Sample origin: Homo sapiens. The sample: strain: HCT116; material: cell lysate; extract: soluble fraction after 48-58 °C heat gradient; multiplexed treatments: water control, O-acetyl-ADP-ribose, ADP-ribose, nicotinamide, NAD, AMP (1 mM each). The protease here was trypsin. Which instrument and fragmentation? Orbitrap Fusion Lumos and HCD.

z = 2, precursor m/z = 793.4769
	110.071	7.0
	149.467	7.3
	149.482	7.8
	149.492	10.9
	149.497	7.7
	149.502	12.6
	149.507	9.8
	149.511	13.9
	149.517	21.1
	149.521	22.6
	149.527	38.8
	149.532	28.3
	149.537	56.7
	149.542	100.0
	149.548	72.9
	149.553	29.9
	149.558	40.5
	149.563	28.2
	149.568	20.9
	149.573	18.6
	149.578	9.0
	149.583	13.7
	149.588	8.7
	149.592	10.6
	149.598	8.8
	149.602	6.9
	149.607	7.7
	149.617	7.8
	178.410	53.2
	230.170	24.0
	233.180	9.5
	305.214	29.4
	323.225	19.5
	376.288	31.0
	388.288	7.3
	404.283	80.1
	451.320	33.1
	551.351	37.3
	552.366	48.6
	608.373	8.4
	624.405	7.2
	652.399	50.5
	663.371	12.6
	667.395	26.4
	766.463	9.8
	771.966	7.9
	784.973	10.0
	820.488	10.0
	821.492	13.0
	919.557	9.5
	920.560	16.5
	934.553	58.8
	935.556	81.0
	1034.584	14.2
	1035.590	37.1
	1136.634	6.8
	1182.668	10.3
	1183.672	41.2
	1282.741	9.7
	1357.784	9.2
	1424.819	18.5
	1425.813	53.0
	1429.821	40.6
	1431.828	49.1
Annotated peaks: 305.214 is intact tag, 376.288 is a1, 404.283 is b1, 451.320 is y1, 551.351 is b2, 552.366 is y2, 624.405 is a3, 652.399 is b3, 667.395 is y3, 766.463 is y4, 820.488 is b5, 919.557 is b6, 934.553 is y6, 1034.584 is b7, 1182.668 is y8
Leading candidate: (+304.21)-VFTPAVDTK(+304.21)
ID confidence: 0.99
Modified residues: a TMTpro tag on the N-terminus and a TMTpro tag on K9; Error: +1.3 ppm; Bonds covered: 7 of 8; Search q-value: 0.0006; Source protein: Cytoplasmic tRNA 2-thiolation protein 2 (CTU2, Q2VPK5); Species: Homo sapiens; Observed mass: 1584.939 Da; Specificity: one end was not made by the enzyme; Order not shown by the fragments: P4-A5